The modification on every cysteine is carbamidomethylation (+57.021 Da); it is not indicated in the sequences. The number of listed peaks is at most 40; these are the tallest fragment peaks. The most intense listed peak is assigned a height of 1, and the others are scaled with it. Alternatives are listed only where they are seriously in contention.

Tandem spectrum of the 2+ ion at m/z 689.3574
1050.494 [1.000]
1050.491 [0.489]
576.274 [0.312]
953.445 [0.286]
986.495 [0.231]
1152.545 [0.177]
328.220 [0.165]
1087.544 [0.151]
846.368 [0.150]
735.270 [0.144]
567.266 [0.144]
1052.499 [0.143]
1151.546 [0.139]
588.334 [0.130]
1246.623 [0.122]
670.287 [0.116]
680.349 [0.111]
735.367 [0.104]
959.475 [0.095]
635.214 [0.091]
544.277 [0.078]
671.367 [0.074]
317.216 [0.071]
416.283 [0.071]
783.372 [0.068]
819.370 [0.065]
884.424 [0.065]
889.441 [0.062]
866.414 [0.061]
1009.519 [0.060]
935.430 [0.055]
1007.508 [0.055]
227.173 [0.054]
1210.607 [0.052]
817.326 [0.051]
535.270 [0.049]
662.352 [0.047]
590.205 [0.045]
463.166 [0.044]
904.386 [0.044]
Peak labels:
317.216 → y3+ +LGK
416.283 → y4+ +V
588.334 → y6+ +GD
735.367 → y7+ +M(+15.99)
866.414 → y8+ +M
953.445 → y9+ +S
1050.494 → y10+ +P
1151.546 → y11+ +T
576.274 → y11++
227.173 → b2+ +IL
328.220 → b3+ +T
671.367 → y7-CH4SO+
889.441 → y9-CH4SO+
935.430 → y9-H2O+
986.495 → y10-CH4SO+
1087.544 → y11-CH4SO+
544.277 → y11-CH4SO++
567.266 → y11-H2O++
1246.623 → y12-H2O+
680.349 → p-H2O++
463.166 → int PSMM(+15.99)
635.214 → int PSMM(+15.99)GD
1152.545 → y11+ iso1
Putative IDs:
  ILTPSMM(+15.99)GDVLGK [0.95]
PTMs: oxidation on M7; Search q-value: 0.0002; Order taken from the database: G8-D9, L11-K13

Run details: Enzyme: trypsin. Measurements were performed with timsTOF Pro as the instrument.